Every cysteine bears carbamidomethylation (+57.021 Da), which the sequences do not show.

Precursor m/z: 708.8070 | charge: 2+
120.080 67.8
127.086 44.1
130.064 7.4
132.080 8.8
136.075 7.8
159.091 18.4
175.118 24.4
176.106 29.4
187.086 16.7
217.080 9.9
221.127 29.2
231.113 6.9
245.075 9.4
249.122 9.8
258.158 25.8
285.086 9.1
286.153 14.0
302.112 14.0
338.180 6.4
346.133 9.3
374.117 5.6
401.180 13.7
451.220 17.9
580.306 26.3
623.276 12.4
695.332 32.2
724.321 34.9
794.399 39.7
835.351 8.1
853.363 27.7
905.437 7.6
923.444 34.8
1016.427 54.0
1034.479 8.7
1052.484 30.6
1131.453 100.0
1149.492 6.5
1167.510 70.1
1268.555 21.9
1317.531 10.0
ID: VWDYETGDFER - 99%
Modifications: none; Molecular formula: C64H85N15O22; Share of listed intensity explained: 46%; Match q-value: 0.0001; From protein: Platelet-activating factor acetylhydrolase IB subunit beta (Pafah1b1, P63005); Neutral mass: 1415.599 Da; Order not shown by the fragments: G7-E10
Fragment annotation:
| m/z | ion |
|---|---|
| 1131.45 | y9 |
| 120.08 | immonium F |
| 1016.43 | y8 |
| 724.32 | y6 |
| 853.36 | y7 |
| 258.16 | a2 |
| 175.12 | y1 |
| 159.09 | immonium W |
| 302.11 | internal WD |
| 286.15 | b2 |
| 401.18 | b3 |
| 623.28 | y5 |
| 1317.53 | y10 |
| 835.35 | y7-H2O |
| 136.08 | immonium Y |

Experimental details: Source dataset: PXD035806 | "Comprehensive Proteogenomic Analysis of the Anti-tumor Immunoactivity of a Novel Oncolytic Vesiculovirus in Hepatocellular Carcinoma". Sample: Mus musculus. Protease for the digest: trypsin. Recorded on Orbitrap Exploris 480.